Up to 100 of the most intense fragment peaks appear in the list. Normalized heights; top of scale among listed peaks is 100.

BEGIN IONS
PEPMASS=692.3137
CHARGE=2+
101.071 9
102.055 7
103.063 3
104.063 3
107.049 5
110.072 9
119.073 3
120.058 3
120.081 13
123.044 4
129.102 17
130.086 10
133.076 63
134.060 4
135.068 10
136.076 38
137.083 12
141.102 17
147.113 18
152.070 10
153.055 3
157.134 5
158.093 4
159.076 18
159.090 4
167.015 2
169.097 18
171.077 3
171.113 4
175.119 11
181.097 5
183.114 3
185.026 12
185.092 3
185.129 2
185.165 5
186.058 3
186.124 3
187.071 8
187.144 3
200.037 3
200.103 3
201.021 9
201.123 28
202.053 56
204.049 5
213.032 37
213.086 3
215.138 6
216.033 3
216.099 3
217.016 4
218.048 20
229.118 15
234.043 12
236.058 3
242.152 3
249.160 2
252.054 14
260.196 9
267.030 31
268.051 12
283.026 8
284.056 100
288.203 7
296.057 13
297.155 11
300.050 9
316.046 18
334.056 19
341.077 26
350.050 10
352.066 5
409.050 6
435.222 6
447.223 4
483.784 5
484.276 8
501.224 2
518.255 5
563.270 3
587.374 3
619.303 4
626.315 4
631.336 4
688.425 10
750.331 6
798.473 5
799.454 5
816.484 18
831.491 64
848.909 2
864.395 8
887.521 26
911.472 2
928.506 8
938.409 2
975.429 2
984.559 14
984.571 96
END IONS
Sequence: DIYQNMTAGENK
Probability correct: 0.90
Mods: none
Monoisotopic mass: 1382.6136 Da
Bond coverage: 6 of 11
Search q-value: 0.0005
From protein: 26S proteasome non-ATPase regulatory subunit 2 (psmd2, Q6PHK7)
Residues: 98-109
Species: Danio rerio
Observed mass: 1382.613 Da
Order not shown by the fragments: D1-I2, Y3-Q4, N5-M6, G9-N11
Peak labels: 136.076 is Y immonium | 201.123 is a2 | 147.113 is y1 | 129.102 is y1-H2O | 229.118 is b2 | 130.086 is y1-NH3 | 101.071 is Q immonium | 864.395 is y8 | 102.055 is E immonium | 518.255 is y5 | 447.223 is y4 | 619.303 is y6 | 975.429 is y9-NH3 | 501.224 is y5-NH3

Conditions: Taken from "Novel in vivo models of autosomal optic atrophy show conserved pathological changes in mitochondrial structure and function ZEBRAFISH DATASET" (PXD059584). Species: Danio rerio. 25 larval heads lysed in LYSE buffer with beads and sonication; iST kit (PreOmics) digestion; C18 nano-LC (Ultimate 3000 RSLCnano) on Q Exactive, HCD; MaxQuant label-free quantification. Sample details: material: larval heads. The digest was prepared with trypsin. MS instrument: Q Exactive. The software merged each recognised isotope cluster into one peak at charge 1.